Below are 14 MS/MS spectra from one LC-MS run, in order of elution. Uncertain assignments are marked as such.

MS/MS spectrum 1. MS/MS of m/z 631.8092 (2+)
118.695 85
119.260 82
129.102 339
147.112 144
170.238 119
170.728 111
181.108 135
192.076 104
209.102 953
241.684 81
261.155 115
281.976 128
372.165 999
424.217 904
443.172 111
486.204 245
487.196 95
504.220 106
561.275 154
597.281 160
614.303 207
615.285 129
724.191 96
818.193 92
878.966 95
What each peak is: nothing assigned
Best hit: unassigned

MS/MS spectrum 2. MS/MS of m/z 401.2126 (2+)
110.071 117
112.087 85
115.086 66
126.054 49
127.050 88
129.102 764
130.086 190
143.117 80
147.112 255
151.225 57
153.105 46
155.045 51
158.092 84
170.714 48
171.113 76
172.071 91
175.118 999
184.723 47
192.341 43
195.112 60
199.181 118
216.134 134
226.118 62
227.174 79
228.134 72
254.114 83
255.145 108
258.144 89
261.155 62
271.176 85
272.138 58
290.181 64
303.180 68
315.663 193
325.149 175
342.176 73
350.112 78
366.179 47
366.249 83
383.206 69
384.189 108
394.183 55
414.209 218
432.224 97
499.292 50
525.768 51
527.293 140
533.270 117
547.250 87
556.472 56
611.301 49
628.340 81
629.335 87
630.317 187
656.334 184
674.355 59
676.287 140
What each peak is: nothing assigned
Best hit: no confident match

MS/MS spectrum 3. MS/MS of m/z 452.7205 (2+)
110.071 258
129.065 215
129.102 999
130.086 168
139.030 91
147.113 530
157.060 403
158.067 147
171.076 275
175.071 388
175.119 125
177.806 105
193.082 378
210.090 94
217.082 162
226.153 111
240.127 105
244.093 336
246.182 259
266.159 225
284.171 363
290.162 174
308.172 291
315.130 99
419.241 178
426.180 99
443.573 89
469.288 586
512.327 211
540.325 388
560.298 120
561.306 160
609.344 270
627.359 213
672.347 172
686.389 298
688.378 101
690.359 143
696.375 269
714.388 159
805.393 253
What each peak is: nothing assigned
Best hit: no confident match

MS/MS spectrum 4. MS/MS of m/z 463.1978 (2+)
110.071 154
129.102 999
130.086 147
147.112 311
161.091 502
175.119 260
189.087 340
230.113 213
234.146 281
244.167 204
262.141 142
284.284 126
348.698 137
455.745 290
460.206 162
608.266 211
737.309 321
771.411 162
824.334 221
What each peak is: y1-H2O 129.102; y1-NH3 130.086; y1 147.112; a2 161.091; b2 189.087; y4-H2O(2+) 230.113; y2 262.141; y4-NH3 460.206; y5 608.266; y6 737.309; y7 824.334
Best hit: TSEMNTDK, probability 0.95
PTMs: none
Mass error: -5.2 ppm
Source protein: 60S ribosomal export protein NMD3 (NMD3, Q96D46)
Protein positions: 350-357

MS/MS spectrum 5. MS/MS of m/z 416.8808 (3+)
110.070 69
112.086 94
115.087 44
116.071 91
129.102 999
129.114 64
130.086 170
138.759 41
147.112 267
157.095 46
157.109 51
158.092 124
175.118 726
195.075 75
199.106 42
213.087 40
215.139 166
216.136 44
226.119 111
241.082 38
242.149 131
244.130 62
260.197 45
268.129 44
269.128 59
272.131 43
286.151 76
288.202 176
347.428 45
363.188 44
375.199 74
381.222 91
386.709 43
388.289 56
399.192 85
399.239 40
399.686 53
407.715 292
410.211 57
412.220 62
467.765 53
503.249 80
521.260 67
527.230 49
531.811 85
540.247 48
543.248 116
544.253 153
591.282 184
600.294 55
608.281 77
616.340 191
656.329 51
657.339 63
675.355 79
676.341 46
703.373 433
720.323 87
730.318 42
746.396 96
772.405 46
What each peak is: nothing assigned
Best hit: no confident match

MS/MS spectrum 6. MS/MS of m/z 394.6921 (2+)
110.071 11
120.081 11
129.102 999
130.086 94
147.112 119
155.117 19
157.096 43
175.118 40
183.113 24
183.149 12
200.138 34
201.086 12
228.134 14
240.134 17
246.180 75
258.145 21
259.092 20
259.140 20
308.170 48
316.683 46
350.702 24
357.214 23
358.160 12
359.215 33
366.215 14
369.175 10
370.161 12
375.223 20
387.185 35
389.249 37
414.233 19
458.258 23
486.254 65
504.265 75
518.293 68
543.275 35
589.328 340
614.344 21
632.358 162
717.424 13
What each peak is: nothing assigned
Best hit: unassigned

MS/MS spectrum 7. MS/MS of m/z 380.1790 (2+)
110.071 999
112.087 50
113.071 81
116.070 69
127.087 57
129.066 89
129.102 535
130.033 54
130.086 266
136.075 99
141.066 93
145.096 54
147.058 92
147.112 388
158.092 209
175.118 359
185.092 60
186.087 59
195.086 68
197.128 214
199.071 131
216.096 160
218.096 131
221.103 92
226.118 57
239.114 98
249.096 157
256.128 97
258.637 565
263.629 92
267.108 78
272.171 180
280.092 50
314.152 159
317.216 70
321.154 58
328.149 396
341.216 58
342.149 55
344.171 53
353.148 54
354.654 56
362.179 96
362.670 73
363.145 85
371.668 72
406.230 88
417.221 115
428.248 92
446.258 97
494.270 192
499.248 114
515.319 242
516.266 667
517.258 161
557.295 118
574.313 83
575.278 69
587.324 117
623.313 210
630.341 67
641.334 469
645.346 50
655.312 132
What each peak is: nothing assigned
Best hit: not identified

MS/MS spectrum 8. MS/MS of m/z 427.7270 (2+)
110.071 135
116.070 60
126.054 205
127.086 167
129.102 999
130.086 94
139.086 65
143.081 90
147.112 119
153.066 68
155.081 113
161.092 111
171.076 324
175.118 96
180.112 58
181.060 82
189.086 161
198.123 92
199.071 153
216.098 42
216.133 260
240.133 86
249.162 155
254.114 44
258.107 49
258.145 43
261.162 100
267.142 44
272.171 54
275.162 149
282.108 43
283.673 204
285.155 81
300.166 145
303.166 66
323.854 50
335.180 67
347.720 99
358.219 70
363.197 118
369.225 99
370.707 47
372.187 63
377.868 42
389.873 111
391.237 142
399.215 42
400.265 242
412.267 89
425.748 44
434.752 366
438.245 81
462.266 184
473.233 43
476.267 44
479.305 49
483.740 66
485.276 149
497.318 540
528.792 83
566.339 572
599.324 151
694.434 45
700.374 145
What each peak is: nothing assigned
Best hit: not identified

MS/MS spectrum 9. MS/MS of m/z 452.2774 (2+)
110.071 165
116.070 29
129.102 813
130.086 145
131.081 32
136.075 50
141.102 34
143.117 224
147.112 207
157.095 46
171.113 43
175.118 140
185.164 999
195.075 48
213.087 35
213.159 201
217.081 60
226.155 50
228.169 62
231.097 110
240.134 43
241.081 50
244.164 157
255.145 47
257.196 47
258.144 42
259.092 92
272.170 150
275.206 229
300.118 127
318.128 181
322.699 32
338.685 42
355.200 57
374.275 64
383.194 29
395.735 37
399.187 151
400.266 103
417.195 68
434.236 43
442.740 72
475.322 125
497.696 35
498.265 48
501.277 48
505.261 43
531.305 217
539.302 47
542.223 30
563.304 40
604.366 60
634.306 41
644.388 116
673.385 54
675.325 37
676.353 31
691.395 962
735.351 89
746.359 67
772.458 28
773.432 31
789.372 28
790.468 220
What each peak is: y1-H2O 129.102; y1-NH3 130.086; y1 147.112; a2 185.164; int(ET-H2O) 213.087; b2 213.159; int(SE) 217.081; int(VK) 228.169; int(ET) 231.097; y2-H2O 257.196; y2 275.206; int(SET-H2O) 300.118; int(SET) 318.128; y3 374.275; y7(2+) 395.735; int(VSET) 417.195; y4 475.322; y5 604.366; y6-H2O 673.385; y6 691.395; y7-H2O 772.458; y7-NH3 773.432; y7 790.468
Best hit: LVSETVKK, probability 0.99
PTMs: none
Mass error: -3.8 ppm
Source protein: Replication factor C subunit 1 (RFC1, P35251)
Protein positions: 16-23

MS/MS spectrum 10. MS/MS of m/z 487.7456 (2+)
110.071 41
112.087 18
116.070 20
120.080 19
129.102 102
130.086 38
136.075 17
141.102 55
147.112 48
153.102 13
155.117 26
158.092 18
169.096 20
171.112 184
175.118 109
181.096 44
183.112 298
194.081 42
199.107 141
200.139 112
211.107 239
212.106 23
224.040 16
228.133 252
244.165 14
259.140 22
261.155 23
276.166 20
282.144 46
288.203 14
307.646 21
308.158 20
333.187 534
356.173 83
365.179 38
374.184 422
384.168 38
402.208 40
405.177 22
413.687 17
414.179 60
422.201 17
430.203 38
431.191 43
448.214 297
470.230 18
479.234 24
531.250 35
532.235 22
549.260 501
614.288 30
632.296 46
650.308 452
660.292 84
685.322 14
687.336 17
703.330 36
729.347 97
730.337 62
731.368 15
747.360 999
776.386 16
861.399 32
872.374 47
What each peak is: nothing assigned
Best hit: unassigned

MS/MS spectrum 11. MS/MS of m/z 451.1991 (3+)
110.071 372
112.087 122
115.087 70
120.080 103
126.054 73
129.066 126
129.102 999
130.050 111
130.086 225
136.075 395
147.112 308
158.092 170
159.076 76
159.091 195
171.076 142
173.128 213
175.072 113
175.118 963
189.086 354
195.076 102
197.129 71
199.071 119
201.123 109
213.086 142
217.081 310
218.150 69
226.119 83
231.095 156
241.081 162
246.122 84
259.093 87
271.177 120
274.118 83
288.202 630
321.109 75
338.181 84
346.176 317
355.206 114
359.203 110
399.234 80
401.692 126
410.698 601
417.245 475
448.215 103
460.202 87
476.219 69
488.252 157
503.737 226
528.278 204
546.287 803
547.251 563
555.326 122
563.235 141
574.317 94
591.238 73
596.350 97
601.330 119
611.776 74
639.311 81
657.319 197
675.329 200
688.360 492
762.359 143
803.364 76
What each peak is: imm. R-NH3 112.087; y1-NH3 158.092; imm. W 159.091; y1 175.118; a2 231.095; b2-H2O 241.081; b2 259.093; y6(2+) 346.176; y7-H2O(2+) 401.692; y7(2+) 410.698; y8(2+) 503.737; y9(2+) 547.251; y10(2+) 611.776; y7-NH3 803.364
Best hit: EESWESGRSER, probability 0.98
PTMs: none
Mass error: -3.4 ppm
Source protein: Putative RNA-binding protein Luc7-like 1 (LUC7L, Q9NQ29)
Protein positions: 334-344

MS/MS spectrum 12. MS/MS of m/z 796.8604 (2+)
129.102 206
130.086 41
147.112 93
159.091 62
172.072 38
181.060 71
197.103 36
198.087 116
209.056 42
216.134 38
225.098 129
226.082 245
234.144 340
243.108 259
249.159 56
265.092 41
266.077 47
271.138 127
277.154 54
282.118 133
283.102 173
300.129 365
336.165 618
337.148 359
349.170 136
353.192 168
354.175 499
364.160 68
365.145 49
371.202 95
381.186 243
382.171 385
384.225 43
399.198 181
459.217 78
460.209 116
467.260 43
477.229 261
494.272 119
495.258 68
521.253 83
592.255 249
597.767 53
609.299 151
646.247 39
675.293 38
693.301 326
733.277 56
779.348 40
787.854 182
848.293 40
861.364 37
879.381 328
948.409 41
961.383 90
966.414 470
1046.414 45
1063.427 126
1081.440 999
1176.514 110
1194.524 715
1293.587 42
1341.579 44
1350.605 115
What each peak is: nothing assigned
Best hit: unassigned

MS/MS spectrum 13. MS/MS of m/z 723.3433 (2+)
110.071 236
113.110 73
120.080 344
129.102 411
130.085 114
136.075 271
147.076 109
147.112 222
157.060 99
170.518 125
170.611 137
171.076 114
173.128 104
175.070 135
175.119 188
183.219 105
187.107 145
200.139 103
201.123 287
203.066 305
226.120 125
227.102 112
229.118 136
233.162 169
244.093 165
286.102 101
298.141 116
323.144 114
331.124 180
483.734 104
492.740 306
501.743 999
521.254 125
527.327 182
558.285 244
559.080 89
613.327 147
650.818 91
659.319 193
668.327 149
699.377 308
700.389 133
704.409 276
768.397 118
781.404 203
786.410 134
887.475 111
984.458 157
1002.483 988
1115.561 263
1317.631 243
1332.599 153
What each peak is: nothing assigned
Best hit: unidentified

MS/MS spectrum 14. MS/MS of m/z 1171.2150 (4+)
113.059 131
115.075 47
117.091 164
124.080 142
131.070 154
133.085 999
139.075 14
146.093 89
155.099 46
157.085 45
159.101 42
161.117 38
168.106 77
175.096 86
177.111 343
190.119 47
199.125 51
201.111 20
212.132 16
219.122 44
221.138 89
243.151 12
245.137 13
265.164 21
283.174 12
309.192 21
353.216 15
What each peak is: nothing assigned
Best hit: no confident match

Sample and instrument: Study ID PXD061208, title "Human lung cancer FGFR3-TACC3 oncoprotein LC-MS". The sample analysed here came from Homo sapiens. Sample conditions: strain: A549; material: cell lysate immunoprecipitate; genotype: FGFR3 overexpression; extract: anti-FLAG immunoprecipitation. Proteins were proteolysed with trypsin. Tandem mass spectra were obtained on Orbitrap Exploris 480 by means of HCD fragmentation.